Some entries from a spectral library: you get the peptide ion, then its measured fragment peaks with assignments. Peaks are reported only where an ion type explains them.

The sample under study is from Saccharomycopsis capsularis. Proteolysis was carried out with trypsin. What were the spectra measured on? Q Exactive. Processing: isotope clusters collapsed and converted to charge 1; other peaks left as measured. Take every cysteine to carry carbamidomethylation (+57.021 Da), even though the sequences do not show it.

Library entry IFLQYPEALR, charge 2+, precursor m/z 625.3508
101.071 115 imm. Q
102.055 27 imm. E
120.081 754 imm. F
136.075 159 imm. Y
157.133 24 internal-AL-CO
158.091 54 y(1)-NH3
175.119 217 y(1)
185.128 30 internal-AL
199.107 28 internal-PE-CO
227.102 74 internal-PE
233.164 999 a(2)
242.149 253 internal-LQ
261.159 840 b(2)
264.134 42 internal-QY-CO
288.202 48 y(2)
292.129 26 internal-QY
298.139 81 internal-PEA
359.239 140 y(3)
374.242 51 b(3)
389.217 85 internal-FLQ
405.212 29 internal-LQY
488.283 28 y(4)
568.307 67 y(5)-NH3
585.334 959 y(5)
731.370 54 y(6)-NH3
748.395 739 y(6)
858.446 56 y(7)-H2O
859.430 185 y(7)-NH3
876.453 473 y(7)
989.534 521 y(8)
1136.593 106 y(9)
ID confidence: confident, 99%